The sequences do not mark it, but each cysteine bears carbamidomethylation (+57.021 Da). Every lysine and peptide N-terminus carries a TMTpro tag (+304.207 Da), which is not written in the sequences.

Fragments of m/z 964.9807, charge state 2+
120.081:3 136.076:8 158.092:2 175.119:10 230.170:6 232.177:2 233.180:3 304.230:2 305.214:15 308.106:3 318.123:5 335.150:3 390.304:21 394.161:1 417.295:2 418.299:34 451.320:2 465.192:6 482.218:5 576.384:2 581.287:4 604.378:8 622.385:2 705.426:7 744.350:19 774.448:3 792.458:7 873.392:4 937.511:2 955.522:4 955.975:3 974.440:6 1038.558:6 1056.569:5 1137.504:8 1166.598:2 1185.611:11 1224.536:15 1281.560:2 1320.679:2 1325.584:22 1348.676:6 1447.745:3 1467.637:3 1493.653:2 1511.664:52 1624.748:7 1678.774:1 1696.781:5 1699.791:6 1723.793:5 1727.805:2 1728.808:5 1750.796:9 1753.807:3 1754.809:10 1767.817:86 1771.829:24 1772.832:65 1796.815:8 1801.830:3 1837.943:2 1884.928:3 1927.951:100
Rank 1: IWTSYTEYVFCR
Match confidence: almost certain
Theoretical neutral mass: 1927.9463 Da; Error: +0.3 ppm; Explained intensity: 46%; Protein match: Potassium channel tetramerization domain containing 12 (Kctd12, A0A8I5Y7I2); Residues: 315-326; Measured neutral mass: 1927.947 Da; Order not shown by the fragments: none
Peak annotations:
175.119  y1
335.150  y2
482.218  y3
581.287  y4
744.350  y5
873.392  y6
974.440  y7
1137.504  y8
1224.536  y9
1325.584  y10
1511.664  y11
418.299  b1
604.378  b2
705.426  b3
792.458  b4
955.522  b5
1056.569  b6
1185.611  b7
1348.676  b8
1447.745  b9
158.092  y1-NH3
318.123  y2-NH3
465.192  y3-NH3
1493.653  y11-H2O
774.448  b4-H2O
937.511  b5-H2O
1038.558  b6-H2O
390.304  a1
576.384  a2
1320.679  a8
955.975  prec-H2O++
308.106  int(FC)
394.161  int(YTE)
120.081  imm. F
136.076  imm. Y
305.214  whole tag

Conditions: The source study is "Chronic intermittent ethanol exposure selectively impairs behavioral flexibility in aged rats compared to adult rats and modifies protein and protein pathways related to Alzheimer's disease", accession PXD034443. Sample species: Rattus norvegicus. Digestion: trypsin. MS/MS acquired on Q Exactive HF.